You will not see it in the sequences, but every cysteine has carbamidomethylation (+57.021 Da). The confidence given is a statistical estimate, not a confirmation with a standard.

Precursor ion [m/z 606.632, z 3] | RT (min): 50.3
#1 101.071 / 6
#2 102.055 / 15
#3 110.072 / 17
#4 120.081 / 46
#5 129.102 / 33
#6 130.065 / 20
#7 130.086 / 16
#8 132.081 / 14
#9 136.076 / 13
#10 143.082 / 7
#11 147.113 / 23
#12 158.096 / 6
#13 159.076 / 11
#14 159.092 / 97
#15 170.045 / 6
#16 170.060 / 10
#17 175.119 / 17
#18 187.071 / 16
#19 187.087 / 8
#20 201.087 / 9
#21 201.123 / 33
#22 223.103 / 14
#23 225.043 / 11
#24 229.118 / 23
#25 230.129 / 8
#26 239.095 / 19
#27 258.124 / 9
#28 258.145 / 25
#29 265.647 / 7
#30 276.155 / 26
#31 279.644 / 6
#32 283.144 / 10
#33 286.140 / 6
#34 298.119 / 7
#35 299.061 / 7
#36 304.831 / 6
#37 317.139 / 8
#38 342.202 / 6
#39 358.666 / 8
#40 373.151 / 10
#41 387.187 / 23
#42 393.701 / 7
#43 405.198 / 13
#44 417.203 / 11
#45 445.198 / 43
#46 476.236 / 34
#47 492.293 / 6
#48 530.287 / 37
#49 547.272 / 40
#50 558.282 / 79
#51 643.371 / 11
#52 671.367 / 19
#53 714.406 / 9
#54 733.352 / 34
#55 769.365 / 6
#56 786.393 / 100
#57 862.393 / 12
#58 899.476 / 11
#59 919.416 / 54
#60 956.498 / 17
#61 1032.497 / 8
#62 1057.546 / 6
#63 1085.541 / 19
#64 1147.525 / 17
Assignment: RCQLIDLGEWAAEEK, probability 0.99
Calculated monoisotopic mass: 1816.8778 Da; Protein: DNA gyrase inhibitor YacG (yacG, P0A8H9); Protein positions: 31-45; Observed mass: 1816.874 Da; Residues whose order the peaks leave open: R1-C2
Matched peaks: 101.071 [immonium Q]; 102.055 [immonium E]; 129.102 [y1-H2O+]; 130.086 [y1-NH3+]; 143.082 [internal-AA]; 147.113 [y1+]; 159.076 [internal-GE-CO]; 159.092 [immonium W]; 187.071 [internal-GE]; 201.087 [internal-AE]; 201.123 [internal-ID-CO]; 223.103 [b3++]; 229.118 [internal-ID]; 230.129 [internal-WA-CO]; 258.124 [internal-WA]; 258.145 [y2-H2O+]; 276.155 [y2+]; 279.644 [b4++]; 286.140 [internal-DLG]; 317.139 [b2+]; 342.202 [internal-LID]; 358.666 [y6-NH3++]; 373.151 [internal-GEW]; 387.187 [y3-H2O+]; 393.701 [b6++]; 405.198 [y3+]; 417.203 [a3+]; 445.198 [b3+]; 476.236 [y4+]; 530.287 [a4+]; 547.272 [y5+]; 558.282 [b4+]; 643.371 [a5+]; 671.367 [b5+]; 733.352 [y6+]; 769.365 [b6-NH3+]; 786.393 [b6+]; 862.393 [y7+]; 899.476 [b7+]; 919.416 [y8+]; 956.498 [b8+]; 1032.497 [y9+]; 1057.546 [a9+]; 1085.541 [b9+]; 1147.525 [y10+]

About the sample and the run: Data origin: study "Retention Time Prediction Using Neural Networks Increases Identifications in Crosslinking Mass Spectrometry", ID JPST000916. The analysed material came from Escherichia coli. The sample: strain: K-12 BW25113; material: cell lysate (soluble high molecular weight proteome); treatment: crosslinked with disuccinimidyl suberate; extract: SEC fractions pooled, SCX and hSAX fractionation; fraction: SCX 18, hSAX 10. Digestion of the proteins employed trypsin. Instrument of acquisition: Q Exactive.